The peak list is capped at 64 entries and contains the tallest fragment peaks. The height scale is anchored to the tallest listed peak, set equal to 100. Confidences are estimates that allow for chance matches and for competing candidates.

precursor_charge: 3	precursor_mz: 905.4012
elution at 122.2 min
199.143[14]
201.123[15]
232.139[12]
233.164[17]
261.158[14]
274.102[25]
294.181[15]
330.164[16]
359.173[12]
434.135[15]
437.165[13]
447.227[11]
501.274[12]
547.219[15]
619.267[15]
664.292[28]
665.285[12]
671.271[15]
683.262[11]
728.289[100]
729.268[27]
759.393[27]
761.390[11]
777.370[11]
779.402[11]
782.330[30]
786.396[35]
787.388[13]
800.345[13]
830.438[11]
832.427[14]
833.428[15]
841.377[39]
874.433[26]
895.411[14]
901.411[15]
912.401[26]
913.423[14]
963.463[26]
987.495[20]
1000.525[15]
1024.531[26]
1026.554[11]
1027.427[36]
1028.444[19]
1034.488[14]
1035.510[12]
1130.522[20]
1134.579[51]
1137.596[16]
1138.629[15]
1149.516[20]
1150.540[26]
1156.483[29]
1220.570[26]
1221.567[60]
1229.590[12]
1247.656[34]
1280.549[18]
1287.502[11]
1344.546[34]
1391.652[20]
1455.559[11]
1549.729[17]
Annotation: 294.181 -> y_2 +FK; 671.271 -> y_5 +DM[Oxidation]D; 728.289 -> y_6 +G; 841.377 -> y_7 +L; 912.401 -> y_8 +A; 1027.427 -> y_9 +D; 1156.483 -> y_10 +E; 1287.502 -> y_11 +M; 1344.546 -> y_12 +G; 274.102 -> b_3 +SGE; 437.165 -> b_4 +Y; 800.345 -> b_7 +YTV; 913.423 -> b_8 +L; 664.292 -> y_6-CH4SO; 777.370 -> y_7-CH4SO; 1280.549 -> y_12-CH4SO; 1455.559 -> y_13-NH3; 1130.522 -> y_20-H2O^2+; 683.262 -> b_6-H2O; 782.330 -> b_7-H2O; 895.411 -> b_8-H2O; 330.164 -> int LTD
Peptide: SGEYYTVLTDIQGMEDALGDM[Oxidation]DFK (prob. 0.99)
PTMs: oxidation on M21
Molecular formula: C117H176N26O44S2
Error: +1.6 ppm
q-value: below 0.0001
Protein: Polyribonucleotide nucleotidyltransferase (pnp, A0ABM5LWP3)
Position in protein: 472-495
Measured neutral mass: 2713.182 Da
Residues whose order the peaks leave open: S1-E3, Y5-V7, T9-Q12, D20-D22, F23-K24
Probable second peptide in the scan: FLASGIADAMATWVEAR, charge 2, m/z 904.96; its peaks: 261.158 -> b_2; 761.390 -> y_6; 832.427 -> y_7; 963.463 -> y_8; 1220.570 -> y_11

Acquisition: Biological source: Bacillus atrophaeus ATCC 9372. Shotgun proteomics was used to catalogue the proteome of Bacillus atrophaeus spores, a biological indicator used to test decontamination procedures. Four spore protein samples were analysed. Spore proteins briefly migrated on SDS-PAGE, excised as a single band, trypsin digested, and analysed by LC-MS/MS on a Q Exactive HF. The sample: strain: ATCC 9372; material: spores; extract: SDS-PAGE single band, trypsin digest. The protein sample was treated with trypsin for digestion. Instrument = Q Exactive HF.